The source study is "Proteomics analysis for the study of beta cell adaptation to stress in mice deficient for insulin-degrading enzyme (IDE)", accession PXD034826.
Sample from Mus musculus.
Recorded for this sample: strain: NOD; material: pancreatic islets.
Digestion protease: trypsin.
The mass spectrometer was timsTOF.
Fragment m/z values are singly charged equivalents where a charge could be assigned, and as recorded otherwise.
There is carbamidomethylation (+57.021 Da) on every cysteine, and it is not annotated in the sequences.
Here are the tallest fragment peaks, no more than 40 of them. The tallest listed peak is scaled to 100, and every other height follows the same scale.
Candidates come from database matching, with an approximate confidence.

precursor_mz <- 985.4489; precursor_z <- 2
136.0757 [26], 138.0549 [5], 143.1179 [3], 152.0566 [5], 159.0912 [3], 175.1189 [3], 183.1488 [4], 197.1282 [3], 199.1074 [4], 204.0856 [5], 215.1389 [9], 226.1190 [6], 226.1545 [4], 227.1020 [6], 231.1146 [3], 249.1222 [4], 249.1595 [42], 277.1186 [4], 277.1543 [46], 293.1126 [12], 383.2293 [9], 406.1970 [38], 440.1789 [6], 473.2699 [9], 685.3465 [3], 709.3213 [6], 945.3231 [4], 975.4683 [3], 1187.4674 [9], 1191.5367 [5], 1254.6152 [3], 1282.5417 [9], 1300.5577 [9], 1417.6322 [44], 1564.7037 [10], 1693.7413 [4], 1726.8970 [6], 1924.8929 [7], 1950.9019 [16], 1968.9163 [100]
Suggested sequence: IYEFPETDDEEENKLV (90%)
Elemental formula: C87H128N18O34 | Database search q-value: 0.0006 | Residues whose order the peaks leave open: I1-Y2, P5-E6, T7-D8, D9-V16
Labelled peaks: {"277.1543": "b2", "1417.6322": "y12", "249.1595": "a2", "406.1970": "b3", "136.0757": "imm. Y", "293.1126": "int(YE)", "1564.7037": "y13", "227.1020": "int(PE)", "709.3213": "y12²⁺", "440.1789": "int(YEF)", "1191.5367": "y10", "277.1186": "int(EF)", "249.1222": "int(EF-CO)", "1693.7413": "y14", "199.1074": "int(PE-CO)", "975.4683": "y8"}